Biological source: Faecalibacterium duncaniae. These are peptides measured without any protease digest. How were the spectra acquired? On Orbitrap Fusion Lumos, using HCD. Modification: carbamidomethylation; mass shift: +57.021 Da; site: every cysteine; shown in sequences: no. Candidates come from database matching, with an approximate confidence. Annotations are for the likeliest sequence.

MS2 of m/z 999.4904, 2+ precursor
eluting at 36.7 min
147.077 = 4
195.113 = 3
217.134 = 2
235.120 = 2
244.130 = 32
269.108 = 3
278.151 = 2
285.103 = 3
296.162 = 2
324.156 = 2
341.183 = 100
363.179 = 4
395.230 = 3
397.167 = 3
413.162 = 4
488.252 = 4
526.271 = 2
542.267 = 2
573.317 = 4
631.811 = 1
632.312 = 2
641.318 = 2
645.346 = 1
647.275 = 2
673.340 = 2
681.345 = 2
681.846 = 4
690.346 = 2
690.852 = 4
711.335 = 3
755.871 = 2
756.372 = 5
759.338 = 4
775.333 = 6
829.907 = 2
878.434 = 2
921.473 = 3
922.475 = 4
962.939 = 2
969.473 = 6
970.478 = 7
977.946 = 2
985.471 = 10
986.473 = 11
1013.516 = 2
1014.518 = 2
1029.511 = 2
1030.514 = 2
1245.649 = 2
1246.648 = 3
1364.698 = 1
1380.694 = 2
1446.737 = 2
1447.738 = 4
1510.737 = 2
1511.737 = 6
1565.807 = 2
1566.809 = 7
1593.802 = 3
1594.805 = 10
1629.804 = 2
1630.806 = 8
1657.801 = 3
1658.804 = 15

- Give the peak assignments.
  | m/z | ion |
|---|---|
| 147.077 | y1 +Q |
| 244.130 | y2 +P |
| 341.183 | y3 +P |
| 488.252 | y4 +F |
| 1013.516 | y9 |
| 285.103 | b2 +M(+15.99)H |
| 413.162 | b3 +Q |
| 647.275 | b5 +PH |
| 775.333 | b6 +Q |
| 985.471 | b8 +PL |
| 690.346 | b12^2+ |
| 1510.737 | b13 +M |
| 755.871 | b13^2+ |
| 1657.801 | b14 +F |
| 324.156 | y3-NH3 |
| 711.335 | b6-CH4SO |
| 921.473 | b8-CH4SO |
| 631.811 | b11-H2O^2+ |
| 681.345 | b12-H2O^2+ |
| 1446.737 | b13-CH4SO |
| 1593.802 | b14-CH4SO |
| 1629.804 | a14 |
| 195.113 | internal-PP |
| 235.120 | internal-PH |
| 278.151 | internal-PPT-H2O |
| 296.162 | internal-PPT |
| 363.179 | internal-HQP |
| 395.230 | internal-PPTV |
| 526.271 | internal-PPTVM |
| 573.317 | internal-PHQPL |
| 673.340 | internal-PPTVMF |
| 922.475 | b8-CH4SO 13C |
| 986.473 | b8 13C |
| 1014.518 | y9 13C |

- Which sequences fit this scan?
  1. M(+15.99)HQPHQPLPPTVMFPPQ (98%)